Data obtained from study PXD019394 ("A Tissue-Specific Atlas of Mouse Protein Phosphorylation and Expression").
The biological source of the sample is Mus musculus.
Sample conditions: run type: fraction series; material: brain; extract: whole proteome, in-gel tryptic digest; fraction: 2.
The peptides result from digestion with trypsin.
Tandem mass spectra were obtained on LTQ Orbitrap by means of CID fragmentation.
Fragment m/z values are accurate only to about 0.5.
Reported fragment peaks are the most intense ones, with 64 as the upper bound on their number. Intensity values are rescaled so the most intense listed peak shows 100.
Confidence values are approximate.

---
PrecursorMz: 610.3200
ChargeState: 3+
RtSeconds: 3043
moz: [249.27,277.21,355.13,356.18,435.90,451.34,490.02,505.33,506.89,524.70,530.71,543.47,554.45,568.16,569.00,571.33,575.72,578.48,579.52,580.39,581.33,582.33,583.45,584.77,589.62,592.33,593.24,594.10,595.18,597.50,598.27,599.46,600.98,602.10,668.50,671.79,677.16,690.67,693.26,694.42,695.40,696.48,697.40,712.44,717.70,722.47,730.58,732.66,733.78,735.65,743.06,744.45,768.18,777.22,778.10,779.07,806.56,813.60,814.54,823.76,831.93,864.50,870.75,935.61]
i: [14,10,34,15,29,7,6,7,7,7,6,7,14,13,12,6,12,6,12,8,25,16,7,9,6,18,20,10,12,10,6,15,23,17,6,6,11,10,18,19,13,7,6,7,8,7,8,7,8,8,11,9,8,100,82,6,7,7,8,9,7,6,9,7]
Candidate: YLAQKPYTGLISESMK
Posterior probability: 90%
Mods: none; Elemental formula: C83H133N19O25S; Calculated mass: 1827.9441 Da; Share of listed intensity explained: 21%; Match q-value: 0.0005; Protein's organism: Mus musculus; Neutral mass: 1827.938 Da
Ion assignments: y5 (581.33); y6 (694.42); y14(2+) (777.22); b2 (277.21); b10(2+) (568.16); a2 (249.27)